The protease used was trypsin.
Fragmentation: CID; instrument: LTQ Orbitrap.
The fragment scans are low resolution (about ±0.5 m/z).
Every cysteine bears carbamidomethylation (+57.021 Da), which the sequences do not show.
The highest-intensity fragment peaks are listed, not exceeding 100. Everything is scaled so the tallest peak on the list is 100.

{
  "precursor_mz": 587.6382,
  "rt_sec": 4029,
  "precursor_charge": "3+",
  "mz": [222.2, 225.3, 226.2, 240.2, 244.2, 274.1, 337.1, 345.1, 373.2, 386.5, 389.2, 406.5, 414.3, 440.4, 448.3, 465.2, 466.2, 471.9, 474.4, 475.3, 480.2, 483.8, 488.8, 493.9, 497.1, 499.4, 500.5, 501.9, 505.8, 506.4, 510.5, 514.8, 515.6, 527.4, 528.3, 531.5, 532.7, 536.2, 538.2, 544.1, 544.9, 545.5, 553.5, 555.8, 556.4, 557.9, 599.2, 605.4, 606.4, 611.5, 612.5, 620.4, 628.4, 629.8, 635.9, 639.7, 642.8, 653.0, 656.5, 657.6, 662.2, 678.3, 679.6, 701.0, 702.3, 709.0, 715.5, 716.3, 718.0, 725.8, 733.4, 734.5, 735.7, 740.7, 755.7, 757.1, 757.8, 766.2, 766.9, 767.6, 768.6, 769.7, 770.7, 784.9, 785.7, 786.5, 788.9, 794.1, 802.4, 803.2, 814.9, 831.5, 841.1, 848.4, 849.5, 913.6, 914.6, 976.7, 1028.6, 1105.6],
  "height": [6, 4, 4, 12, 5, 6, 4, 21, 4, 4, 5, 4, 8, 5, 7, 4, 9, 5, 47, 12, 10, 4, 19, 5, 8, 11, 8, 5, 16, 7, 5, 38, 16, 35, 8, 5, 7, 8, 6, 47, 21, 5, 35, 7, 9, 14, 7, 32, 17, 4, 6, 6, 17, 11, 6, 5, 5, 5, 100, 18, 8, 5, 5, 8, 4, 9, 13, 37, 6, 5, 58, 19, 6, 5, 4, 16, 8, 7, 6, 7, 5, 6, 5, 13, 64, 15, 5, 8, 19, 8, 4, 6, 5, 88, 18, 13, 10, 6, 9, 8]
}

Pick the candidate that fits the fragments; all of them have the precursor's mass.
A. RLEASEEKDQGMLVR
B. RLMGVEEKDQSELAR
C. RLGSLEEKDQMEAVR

The answer is RLGSLEEKDQMEAVR, option C. b and y ions with a match: 6 for A, 7 for B and 21 for C.

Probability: 99%
Peak identities: 274.1 y2, 345.1 y3, 414.3 b4, 474.4 y4, 475.3 y4 isotope, 488.8 y8++, 499.4 a5, 505.8 b9-H2O++, 514.8 b9++, 527.4 b5, 528.3 b5 isotope, 553.5 y9++, 605.4 y5, 628.4 a6, 656.5 b6, 657.6 b6 isotope, 709.0 b12++ or y12-H2O++, 715.5 y6-H2O, 718.0 y12++, 733.4 y6, 734.5 y6 isotope, 848.4 y7, 849.5 y7 isotope, 913.6 b8, 1028.6 b9, 1105.6 y9